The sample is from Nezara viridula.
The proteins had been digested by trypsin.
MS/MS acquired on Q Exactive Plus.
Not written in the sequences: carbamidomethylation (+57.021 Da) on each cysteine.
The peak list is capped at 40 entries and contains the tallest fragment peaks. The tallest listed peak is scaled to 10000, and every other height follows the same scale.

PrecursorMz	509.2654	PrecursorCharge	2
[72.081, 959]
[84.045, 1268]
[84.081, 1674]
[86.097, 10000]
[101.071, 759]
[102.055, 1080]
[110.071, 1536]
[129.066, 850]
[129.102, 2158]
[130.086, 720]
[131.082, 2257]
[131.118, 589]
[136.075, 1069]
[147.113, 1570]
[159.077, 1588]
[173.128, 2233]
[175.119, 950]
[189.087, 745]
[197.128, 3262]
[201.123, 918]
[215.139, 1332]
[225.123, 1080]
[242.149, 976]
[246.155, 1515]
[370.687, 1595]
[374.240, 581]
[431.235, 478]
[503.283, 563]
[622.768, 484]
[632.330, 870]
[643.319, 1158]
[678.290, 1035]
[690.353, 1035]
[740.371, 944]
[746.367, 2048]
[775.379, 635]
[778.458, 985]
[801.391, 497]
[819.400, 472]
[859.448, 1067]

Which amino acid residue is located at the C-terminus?
K, that is, lysine.

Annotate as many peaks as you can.
147.11 [y1], 374.24 [y4], 503.28 [y5], 632.33 [y6], 746.37 [y7], 859.45 [y8], 159.08 [b2], 129.10 [y1-H2O], 130.09 [y1-NH3], 131.08 [a2], 84.05 [immonium E-H2O], 84.08 [immonium K-NH3], 86.10 [immonium L/I], 102.06 [immonium E]

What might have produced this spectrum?
SALNEEGGLK
Probability correct: 99%
Runners-up: none found